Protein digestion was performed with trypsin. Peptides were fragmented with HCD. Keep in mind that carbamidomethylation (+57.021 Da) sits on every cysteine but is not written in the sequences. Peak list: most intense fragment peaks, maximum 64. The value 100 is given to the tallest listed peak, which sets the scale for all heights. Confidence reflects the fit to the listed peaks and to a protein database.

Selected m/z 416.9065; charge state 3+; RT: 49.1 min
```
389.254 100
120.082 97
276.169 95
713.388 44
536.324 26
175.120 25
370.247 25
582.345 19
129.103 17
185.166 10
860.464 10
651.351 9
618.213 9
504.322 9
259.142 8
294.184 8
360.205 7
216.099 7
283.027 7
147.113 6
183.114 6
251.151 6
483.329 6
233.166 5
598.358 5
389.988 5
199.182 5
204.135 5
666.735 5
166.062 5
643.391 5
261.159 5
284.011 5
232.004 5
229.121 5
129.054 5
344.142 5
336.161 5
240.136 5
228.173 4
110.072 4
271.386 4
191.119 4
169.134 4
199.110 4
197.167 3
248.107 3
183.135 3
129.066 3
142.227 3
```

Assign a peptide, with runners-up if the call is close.
KQIIDDFITR 99%

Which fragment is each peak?
| m/z | ion |
|---|---|
| 120.082 | imm. F |
| 175.120 | y1 |
| 229.121 | int. ID |
| 233.166 | b4-H2O++ |
| 240.136 | b2-NH3 |
| 259.142 | y2-NH3 |
| 276.169 | y2 |
| 370.247 | b3 |
| 389.254 | y3 |
| 483.329 | b4 |
| 536.324 | y4 |
| 598.358 | b5 |
| 651.351 | y5 |
| 713.388 | b6 |
| 860.464 | b7 |